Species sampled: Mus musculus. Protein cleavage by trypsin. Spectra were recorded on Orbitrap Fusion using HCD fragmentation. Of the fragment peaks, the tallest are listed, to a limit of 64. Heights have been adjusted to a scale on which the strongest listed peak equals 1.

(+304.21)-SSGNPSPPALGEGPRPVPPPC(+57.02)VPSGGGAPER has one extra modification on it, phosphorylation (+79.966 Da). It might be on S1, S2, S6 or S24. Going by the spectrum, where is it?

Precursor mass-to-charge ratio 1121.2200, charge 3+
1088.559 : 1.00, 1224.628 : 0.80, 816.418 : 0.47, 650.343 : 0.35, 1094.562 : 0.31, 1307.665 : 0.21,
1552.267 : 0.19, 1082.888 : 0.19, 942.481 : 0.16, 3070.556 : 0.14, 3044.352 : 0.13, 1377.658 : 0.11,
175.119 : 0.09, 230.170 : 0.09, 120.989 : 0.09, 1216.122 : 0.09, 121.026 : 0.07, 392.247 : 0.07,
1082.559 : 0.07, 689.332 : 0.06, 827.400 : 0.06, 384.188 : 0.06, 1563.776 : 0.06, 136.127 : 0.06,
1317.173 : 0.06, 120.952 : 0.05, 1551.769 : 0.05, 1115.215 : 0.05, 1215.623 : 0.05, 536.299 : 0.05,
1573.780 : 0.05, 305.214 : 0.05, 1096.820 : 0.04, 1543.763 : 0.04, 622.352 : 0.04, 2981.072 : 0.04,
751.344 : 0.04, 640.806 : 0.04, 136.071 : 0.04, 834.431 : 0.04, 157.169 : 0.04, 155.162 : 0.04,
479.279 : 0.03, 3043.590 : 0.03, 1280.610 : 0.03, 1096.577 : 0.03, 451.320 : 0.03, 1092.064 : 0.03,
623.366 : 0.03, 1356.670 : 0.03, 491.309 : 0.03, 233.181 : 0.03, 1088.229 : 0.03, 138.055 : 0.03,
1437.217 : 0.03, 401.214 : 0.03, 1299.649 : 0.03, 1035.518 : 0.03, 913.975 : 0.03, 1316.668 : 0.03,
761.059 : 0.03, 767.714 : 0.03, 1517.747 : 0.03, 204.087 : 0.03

The modified site is S6, giving (+304.21)-SSGNPS(+79.97)PPALGEGPRPVPPPC(+57.02)VPSGGGAPER. There is a fit between b2 at 479.279, b3 at 536.299 and b4 at 650.343 and S6, and none between b2 at 479.279, b3 at 536.299 and b4 at 650.343 and S2. Supporting ion data: b1 at 392.247, b3 at 536.299 and b4 at 650.343. Fit: S6, not S1. The site that agrees with y19(2+) at 942.481, y25(2+) at 1224.628 and y14 at 1377.658 is S6 and not S24.

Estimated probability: 0.99
Peaks accounted for:
| m/z | ion |
|---|---|
| 1088.559 | precursor-H3PO4(3+) |
| 1224.628 | y25(2+) |
| 816.418 | b6-H3PO4 |
| 650.343 | b4 |
| 942.481 | y19(2+) |
| 1377.658 | y14 |
| 175.119 | y1 |
| 1216.122 | y25-NH3(2+) |
| 392.247 | b1 |
| 689.332 | y14(2+) |
| 827.400 | y9 |
| 384.188 | y3-NH3 |
| 1115.215 | precursor-H2O(3+) |
| 1215.623 | y25-H2O(2+) |
| 536.299 | b3 |
| 1573.780 | y16 |
| 305.214 | cleaved tag |
| 622.352 | a4 |
| 640.806 | y13(2+) |
| 479.279 | b2 |
| 1280.610 | y13 |
| 1092.064 | y22(2+) |
| 401.214 | y3 |
| 1035.518 | y21(2+) |
| 913.975 | y18(2+) |